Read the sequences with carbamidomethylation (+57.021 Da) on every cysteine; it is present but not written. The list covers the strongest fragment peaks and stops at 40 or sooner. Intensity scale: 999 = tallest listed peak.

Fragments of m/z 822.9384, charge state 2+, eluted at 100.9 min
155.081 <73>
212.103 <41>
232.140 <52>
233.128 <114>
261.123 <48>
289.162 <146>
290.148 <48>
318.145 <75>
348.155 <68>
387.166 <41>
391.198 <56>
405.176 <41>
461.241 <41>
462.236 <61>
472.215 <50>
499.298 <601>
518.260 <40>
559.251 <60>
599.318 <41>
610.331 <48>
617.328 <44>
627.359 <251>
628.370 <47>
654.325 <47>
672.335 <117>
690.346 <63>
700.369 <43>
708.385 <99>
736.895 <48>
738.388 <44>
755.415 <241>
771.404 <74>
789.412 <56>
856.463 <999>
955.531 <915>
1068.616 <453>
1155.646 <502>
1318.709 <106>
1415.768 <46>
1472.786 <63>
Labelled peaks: y8 = 856.463 | y9 = 955.531 | y5 = 499.298 | y11 = 1155.646 | y10 = 1068.616 | y6 = 627.359 | y7 = 755.415 | y3 = 289.162 | b7-H2O = 672.335 | internal-PY-CO = 233.128 | y12 = 1318.709 | y13^2 = 708.385 | internal-GPY = 318.145 | b8-H2O = 771.404 | b2-H2O = 155.081 | internal-PYS = 348.155 | y14 = 1472.786 | b7 = 690.346 | b6-H2O = 559.251 | b8 = 789.412 | y2 = 232.140 | b5-H2O = 472.215 | internal-PY = 261.123 | y6-NH3 = 610.331 | y14^2 = 736.895 | y13 = 1415.768 | y7-NH3 = 738.388 | internal-PYSL = 461.241 | b3-H2O = 212.103 | internal-GPYS = 405.176
Peptide candidates:
1. ATGPYSLVTQQPLGGR: 99%
Modified residues: none
Elemental formula: C72H117N21O23
Theoretical neutral mass: 1643.8631 Da
Matched intensity: 92%
Species: Aquifex aeolicus
Neutral mass: 1643.862 Da
Stretches of unproven order: A1-T2, P12-L13, G15-R16

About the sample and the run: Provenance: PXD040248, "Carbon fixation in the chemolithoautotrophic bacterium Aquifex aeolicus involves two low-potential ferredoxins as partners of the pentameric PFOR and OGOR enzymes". The sample is from Aquifex aeolicus. Shotgun proteomic profiling of the chemolithoautotrophic hyperthermophile Aquifex aeolicus grown on hydrogen, thiosulfate and CO2, to check which carbon fixation enzymes (reverse TCA cycle, putative Wood-Ljungdahl-like pathway) are produced. These two runs are duplicate total-protein extracts prepared with the S-Trap method; there is no experimental contrast. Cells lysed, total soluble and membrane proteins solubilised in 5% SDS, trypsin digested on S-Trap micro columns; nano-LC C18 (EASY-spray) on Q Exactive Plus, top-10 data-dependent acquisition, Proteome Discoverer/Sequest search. The sample: strain: VF5; material: cells; medium: SME mineral medium with H2/CO2 and thiosulfate; time: late exponential phase; extract: soluble fraction. The proteins had been digested by trypsin. Spectra were acquired by HCD fragmentation.